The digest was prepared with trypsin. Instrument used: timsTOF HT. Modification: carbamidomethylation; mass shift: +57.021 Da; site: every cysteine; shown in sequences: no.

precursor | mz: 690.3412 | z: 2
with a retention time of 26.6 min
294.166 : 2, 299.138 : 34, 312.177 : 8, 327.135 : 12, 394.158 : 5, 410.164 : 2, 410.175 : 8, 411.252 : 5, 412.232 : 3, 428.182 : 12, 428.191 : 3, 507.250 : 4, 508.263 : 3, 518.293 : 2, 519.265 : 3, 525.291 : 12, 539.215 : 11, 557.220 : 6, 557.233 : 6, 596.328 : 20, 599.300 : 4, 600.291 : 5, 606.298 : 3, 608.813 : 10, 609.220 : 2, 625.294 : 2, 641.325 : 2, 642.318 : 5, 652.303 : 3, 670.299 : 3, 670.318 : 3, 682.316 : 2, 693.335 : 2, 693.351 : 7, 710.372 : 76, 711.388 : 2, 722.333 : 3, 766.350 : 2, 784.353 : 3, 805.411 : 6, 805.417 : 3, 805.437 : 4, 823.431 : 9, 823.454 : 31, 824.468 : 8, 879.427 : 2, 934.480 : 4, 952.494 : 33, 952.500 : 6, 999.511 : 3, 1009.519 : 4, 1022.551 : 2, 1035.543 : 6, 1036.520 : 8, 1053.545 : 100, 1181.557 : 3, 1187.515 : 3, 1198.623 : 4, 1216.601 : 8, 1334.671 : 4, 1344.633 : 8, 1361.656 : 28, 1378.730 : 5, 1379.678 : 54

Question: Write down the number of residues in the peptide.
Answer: 11 residues.

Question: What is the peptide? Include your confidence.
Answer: YYTELNANVHR [secure]

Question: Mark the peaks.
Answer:
294.166,y2-H2O
299.138,a2
312.177,y2
327.135,b2
410.175,b3-H2O
411.252,y3
412.232,y7^2+
428.182,b3
507.250,internal YTEL
508.263,y4-NH3
525.291,y4
539.215,b4-H2O
557.220,b4
596.328,y5
600.291,y10-NH3^2+
608.813,y10^2+
642.318,a5
652.303,b5-H2O
670.299,b5
693.335,y6-NH3
710.372,y6
766.350,b6-H2O
784.353,b6
823.454,y7
934.480,y8-H2O
952.494,y8
1035.543,y9-H2O
1036.520,y9-NH3
1053.545,y9
1216.601,y10
1379.678,precursor

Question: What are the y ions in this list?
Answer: y2, y3, y4, y5, y6, y7, y8, y9 and y10.

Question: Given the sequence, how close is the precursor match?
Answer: We calculate m/z 690.3388, so the error is +3.5 ppm.